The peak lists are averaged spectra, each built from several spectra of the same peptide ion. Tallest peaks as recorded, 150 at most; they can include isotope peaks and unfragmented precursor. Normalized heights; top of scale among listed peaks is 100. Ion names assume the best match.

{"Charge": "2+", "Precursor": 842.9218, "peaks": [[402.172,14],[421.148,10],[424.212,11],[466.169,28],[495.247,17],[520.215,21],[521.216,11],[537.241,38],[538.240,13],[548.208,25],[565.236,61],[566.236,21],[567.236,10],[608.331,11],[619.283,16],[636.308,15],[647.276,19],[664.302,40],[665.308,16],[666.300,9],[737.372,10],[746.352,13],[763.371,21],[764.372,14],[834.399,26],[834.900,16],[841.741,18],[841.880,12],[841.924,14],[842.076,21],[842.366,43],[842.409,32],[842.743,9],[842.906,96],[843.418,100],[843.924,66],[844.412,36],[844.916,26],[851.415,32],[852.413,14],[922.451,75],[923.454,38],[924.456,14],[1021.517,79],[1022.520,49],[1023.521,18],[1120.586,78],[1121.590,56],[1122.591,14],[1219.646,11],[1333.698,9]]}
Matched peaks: 424.212 is y3 +NYK, 495.247 is y4 +A, 608.331 is y5 +L, 737.372 is y6 +E, 851.415 is y7 +N, 922.451 is y8 +A, 1021.517 is y9 +V, 1120.586 is y10 +V, 1219.646 is y11 +V, 1333.698 is y12 +N, 466.169 is b4, 565.236 is b5 +V, 664.302 is b6 +V, 763.371 is b7 +V, 834.399 is b8 +A, 548.208 is b5-NH3, 647.276 is b6-NH3, 746.352 is b7-NH3, 537.241 is a5, 636.308 is a6, 842.906 is precursor++, 402.172 is int. GMNV, 538.240 is a5 iso1, 566.236 is b5 iso1, 567.236 is b5 iso2, 665.308 is b6 iso1, 666.300 is b6 iso2, 764.372 is b7 iso1, 843.418 is precursor++ iso1, 843.924 is precursor++ iso2, 844.412 is precursor++ iso3, 852.413 is y7 iso1, 923.454 is y8 iso1, 924.456 is y8 iso2, 1022.520 is y9 iso1, 1023.521 is y9 iso2, 1121.590 is y10 iso1, 1122.591 is y10 iso2
Candidate sequences: {"YGMNVVVANELANYK": "99%"}
Molecular formula: C75H117N19O23S; Matched intensity: 83%; Backbone bonds with an ion: 10 of 14

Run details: The sample analysed here came from Zea mays. For these spectra the fragmentation method was CID.